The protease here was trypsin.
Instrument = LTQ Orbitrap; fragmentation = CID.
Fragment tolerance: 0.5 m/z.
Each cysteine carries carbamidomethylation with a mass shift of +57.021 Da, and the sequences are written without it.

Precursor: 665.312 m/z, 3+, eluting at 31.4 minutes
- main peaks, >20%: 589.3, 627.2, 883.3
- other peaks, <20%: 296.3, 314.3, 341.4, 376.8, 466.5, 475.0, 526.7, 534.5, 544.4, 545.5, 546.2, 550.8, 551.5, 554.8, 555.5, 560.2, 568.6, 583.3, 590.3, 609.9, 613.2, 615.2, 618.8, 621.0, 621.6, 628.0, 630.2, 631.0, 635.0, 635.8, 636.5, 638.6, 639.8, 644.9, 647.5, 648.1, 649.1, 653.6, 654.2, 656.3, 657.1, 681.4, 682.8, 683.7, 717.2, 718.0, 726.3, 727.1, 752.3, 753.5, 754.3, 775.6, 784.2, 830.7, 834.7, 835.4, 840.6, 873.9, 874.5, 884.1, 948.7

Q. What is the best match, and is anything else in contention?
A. DNPTDSAGKCPVAHGNTPR 0.99

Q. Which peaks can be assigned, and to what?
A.
mz,ion
589.3,y17+++
627.2,y18+++
883.3,y17++
784.2,y15++
647.5,y12++
544.4,y5+
550.8,y16-H2O+++
834.7,y16++
475.0,y9++
752.3,y7+
554.8,y10++
681.4,y6+
948.7,y9+
545.5,y5+ 13C

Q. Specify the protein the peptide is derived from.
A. Catalase-peroxidase (katG, A0A8G2ML40, Rhizobium leguminosarum), residues 2 to 20.

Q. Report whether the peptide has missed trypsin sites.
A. No cut occurred after K9, so the count is 1.

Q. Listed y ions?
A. y5, y6, y7, y9, y10, y12, y15, y16, y17 and y18.

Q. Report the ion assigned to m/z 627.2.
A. Assignment for m/z 627.2: y18+++, i.e. the last 18 residues (NPTDSAGKCPVAHGNTPR), charge 3+.